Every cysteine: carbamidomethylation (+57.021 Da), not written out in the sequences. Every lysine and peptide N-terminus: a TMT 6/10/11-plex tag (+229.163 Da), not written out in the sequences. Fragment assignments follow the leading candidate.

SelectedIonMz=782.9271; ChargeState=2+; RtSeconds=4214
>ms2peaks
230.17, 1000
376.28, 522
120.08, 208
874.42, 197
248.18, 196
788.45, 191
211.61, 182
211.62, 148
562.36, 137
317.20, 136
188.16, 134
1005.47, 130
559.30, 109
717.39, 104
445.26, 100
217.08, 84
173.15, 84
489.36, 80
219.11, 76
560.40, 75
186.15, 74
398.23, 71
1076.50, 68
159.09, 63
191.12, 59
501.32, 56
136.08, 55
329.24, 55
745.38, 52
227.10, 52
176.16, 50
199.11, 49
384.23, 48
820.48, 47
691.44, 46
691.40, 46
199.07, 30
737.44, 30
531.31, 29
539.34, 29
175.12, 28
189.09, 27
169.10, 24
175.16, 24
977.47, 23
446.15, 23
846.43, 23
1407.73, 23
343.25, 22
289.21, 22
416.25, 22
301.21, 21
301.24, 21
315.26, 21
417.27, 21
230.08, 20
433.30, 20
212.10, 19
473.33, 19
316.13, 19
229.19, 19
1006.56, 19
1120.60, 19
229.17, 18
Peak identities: 159.09 = Imm-W | 230.17 = tag ion | 289.21 = a1 | 317.20 = b1 | 376.28 = y1 | 417.27 = a2 | 445.26 = b2 | 489.36 = y2 | 531.31 = a3 | 559.30 = b3 | 560.40 = y3 | 691.44 = y4 | 717.39 = a4 | 745.38 = b4 | 820.48 = y5 | 846.43 = a5 | 874.42 = b5 | 977.47 = a6 | 1005.47 = b6 | 1006.56 = y6 | 1076.50 = b7 | 1120.60 = y7
Best match: SQNWEMAIK 90%
Mods: only the fixed ones
Molecular formula: C64[13C]8H115N15[15N]2O19S
Calculated mass: 1563.8485 Da
Precursor mass error: -5.6 ppm
Intensity explained: 53%
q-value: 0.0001
Source protein: Peptidyl-prolyl cis-trans isomerase D (Ppid, Q9CR16)
Residues: 236-244
Protein's organism: Mus musculus

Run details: The specimen is from Mus musculus. Digestion enzyme: trypsin. Tandem mass spectra were obtained on Q Exactive HF.